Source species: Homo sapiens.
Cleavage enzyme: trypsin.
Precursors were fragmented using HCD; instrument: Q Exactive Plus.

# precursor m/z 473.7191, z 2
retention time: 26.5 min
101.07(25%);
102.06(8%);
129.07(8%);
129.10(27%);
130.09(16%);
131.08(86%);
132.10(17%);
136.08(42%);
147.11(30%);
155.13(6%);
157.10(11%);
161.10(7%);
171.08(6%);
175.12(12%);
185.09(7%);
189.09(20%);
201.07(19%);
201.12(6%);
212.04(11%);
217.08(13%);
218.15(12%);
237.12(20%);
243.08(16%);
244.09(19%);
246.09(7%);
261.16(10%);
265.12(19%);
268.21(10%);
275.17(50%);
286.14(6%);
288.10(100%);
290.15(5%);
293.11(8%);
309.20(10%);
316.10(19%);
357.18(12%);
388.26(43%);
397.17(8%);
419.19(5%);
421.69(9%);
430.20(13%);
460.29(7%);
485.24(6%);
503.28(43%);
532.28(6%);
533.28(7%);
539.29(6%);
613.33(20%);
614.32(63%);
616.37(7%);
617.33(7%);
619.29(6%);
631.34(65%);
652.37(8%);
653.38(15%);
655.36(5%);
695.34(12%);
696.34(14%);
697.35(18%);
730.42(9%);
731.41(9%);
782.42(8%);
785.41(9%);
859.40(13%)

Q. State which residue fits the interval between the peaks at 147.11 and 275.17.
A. The spacing of 128.06 matches glutamine (Q), whose residue mass is 128.06.

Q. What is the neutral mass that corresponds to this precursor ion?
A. 945.424 Da. Working: subtract the proton mass 1.00728 from the m/z, then multiply by 2.

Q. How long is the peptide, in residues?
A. 8 residues.

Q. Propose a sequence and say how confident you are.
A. (-17.03)-QMNSDLQK (confidence 0.98)

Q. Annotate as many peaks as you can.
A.
y1 147.11
y2 275.17
y3 388.26
y4 503.28
b2 243.08
y1-H2O 129.10
y1-NH3 130.09
immonium Q 101.07

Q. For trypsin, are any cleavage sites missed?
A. No site was missed.

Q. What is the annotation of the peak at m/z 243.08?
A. The peak at m/z 243.08 is assigned to b2, which represents the first 2 residues (QM), charge 1+.